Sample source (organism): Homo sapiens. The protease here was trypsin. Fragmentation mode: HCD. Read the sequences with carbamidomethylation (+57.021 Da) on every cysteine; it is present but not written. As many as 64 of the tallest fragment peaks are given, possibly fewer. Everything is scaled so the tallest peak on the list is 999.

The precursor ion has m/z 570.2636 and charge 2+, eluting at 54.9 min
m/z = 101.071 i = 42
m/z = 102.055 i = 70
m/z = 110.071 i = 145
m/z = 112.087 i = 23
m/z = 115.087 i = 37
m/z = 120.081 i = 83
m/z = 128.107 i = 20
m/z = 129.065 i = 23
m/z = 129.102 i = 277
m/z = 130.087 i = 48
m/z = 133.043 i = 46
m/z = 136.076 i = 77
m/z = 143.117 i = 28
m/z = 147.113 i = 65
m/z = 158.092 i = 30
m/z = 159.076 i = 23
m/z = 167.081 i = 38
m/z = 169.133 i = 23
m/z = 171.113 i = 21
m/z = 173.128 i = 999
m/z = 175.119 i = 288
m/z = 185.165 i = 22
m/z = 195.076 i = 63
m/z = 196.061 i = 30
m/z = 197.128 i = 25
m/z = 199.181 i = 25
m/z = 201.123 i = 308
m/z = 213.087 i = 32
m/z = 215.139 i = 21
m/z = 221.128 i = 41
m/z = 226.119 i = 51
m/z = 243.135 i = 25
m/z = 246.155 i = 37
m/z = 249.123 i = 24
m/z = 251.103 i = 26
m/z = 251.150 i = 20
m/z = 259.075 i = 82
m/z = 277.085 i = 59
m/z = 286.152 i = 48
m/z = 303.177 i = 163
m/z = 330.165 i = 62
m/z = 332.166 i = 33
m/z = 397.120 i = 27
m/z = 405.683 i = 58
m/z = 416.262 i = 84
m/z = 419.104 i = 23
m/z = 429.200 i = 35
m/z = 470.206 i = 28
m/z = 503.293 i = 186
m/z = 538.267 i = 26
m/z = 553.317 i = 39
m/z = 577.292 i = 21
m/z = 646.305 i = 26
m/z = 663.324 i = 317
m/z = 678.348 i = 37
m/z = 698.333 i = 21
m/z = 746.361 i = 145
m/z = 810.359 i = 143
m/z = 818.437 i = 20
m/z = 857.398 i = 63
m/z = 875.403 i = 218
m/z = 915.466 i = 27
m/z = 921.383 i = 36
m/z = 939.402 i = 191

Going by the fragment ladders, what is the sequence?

Precursor m/z 570.2636, charge 2+, neutral mass 1138.513 Da.

Starting from water plus a proton (19.018), the y series reads from the C-terminus:
y1 175.119: +156.101 = R
y2 303.177: +128.058 = Q
y3 416.262: +113.085 = L/I
y4 503.293: +87.031 = S
y5 663.324: +160.031 = C(+57.02)
y6 810.359: +147.035 = M(+15.99)
y7 939.402: +129.043 = E
From: last y ion; to: whole peptide (MH+); difference: 200.12 = a gap (could be L/I + S, or T + V, in either order)

The b-ion series, read from the N-terminus, with a start of 1.007 (one proton):
b2 201.123: +200.116 = a gap (could be L/I + S, or T + V, in either order)
b3 330.165: +129.042 = E

Sequence with mass gaps: [200.116 Da]EM[Oxidation]CSLQR. Mass does not tell L from I, so L stands for either.

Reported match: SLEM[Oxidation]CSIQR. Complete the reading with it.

200.116 Da is SL, whose residues add up to 200.116.
Total: 1138.511 Da calculated, 1138.513 Da from the precursor.

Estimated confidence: 99%
Assigned peaks: {"101.071": "Q immonium", "102.055": "E immonium", "112.087": "R-NH3 immonium", "133.043": "C(cam) immonium", "158.092": "y1-NH3", "173.128": "a2", "175.119": "y1", "201.123": "b2", "215.139": "internal LE-CO", "243.135": "internal LE", "259.075": "internal EM[Oxidation]-H2O", "277.085": "internal EM[Oxidation]", "286.152": "y2-NH3", "303.177": "y2", "330.165": "b3", "332.166": "y5++", "405.683": "y6++", "416.262": "y3", "470.206": "y7++", "503.293": "y4", "538.267": "parent-CH4SO++", "663.324": "y5", "746.361": "y6-CH4SO", "810.359": "y6", "875.403": "y7-CH4SO", "921.383": "y7-H2O", "939.402": "y7"}